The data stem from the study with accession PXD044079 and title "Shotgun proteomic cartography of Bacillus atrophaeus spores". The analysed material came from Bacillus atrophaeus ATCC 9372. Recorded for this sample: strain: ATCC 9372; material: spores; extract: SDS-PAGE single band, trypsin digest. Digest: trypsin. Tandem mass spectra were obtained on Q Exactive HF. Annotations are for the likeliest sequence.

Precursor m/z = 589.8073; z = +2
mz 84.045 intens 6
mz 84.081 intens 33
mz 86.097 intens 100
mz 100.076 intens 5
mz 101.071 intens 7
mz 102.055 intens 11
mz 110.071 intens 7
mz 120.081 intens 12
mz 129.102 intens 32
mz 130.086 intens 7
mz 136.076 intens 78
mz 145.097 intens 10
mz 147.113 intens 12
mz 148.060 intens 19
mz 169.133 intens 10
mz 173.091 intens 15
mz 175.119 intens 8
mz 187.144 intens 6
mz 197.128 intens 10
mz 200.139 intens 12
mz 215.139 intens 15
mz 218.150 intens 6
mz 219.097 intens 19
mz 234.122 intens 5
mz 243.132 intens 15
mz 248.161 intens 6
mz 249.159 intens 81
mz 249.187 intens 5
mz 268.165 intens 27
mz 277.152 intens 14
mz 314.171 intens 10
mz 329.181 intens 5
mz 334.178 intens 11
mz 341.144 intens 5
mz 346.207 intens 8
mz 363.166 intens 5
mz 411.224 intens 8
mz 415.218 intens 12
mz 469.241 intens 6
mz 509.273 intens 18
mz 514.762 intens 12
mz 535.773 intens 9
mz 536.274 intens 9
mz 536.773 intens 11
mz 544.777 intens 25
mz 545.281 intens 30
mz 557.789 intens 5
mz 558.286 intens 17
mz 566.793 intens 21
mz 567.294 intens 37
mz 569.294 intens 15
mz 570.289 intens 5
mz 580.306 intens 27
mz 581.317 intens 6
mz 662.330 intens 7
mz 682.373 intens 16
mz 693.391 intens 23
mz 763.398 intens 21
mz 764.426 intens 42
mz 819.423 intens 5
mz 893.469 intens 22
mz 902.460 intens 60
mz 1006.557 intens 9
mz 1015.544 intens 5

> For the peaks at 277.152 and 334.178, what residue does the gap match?
It works out to 57.026, which fits glycine (G) (residue mass 57.021).

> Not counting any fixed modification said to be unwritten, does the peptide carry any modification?
No modifications to list.

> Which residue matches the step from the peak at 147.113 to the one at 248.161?
The step is 101.048; threonine (T) has residue mass 101.048 and matches it.

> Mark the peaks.
86.097: immonium L/I; 249.159: a2; 136.076: immonium Y; 902.460: y8; 84.081: immonium K-17; 129.102: y1-18; 682.373: y6; 569.294: y5; 277.152: b2; 147.113: y1; 334.178: b3; 411.224: y3; 130.086: y1-17; 248.161: y2; 1015.544: y9

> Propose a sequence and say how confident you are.
YIGYIGTYTK
Match confidence: very high
Lower-ranked matches: none close
Further peaks fit a co-eluting peptide: ATLEALAYQAK (2+), giving 173.091: b2; 218.150: y2; 346.207: y3; 415.218: b4; 509.273: y4; 580.306: y5; 693.391: y6; 764.426: y7; 893.469: y8; 1006.557: y9